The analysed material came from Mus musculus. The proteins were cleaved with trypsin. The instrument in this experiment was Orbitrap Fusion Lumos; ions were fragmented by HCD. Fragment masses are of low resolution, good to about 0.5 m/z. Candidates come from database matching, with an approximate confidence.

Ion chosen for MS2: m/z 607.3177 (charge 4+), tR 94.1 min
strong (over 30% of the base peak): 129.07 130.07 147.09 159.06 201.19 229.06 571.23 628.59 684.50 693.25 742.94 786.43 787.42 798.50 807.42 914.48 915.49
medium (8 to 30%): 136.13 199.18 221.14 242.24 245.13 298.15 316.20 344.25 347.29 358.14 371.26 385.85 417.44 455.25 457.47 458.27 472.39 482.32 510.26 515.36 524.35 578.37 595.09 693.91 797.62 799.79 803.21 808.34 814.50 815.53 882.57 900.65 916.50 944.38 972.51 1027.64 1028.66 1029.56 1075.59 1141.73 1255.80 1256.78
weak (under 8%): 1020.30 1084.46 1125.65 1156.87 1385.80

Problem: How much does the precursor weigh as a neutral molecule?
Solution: The m/z less the proton mass (1.00728), all multiplied by 4, is 2425.242 Da.

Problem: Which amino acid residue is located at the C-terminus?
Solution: Lysine, K.

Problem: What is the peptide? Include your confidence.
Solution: LKEEQWEVEDLIKEFYSLK
How sure: high, 99%
Other candidates: n/a

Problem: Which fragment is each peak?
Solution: 129.07: y1-H2O, 136.13: imm. Y, 147.09: y1, 159.06: imm. W, 242.24: b2, 347.29: y3, 371.26: b3, 472.39: b7++ or a4, 482.32: b4-H2O, 510.26: y4, 571.23: y9++, 628.59: y10++, 693.25: y11++, 786.43: y6, 807.42: y13++, 814.50: b6, 815.53: b6 isotope, 914.48: y7, 1027.64: y8, 1156.87: y18++, 1255.80: y10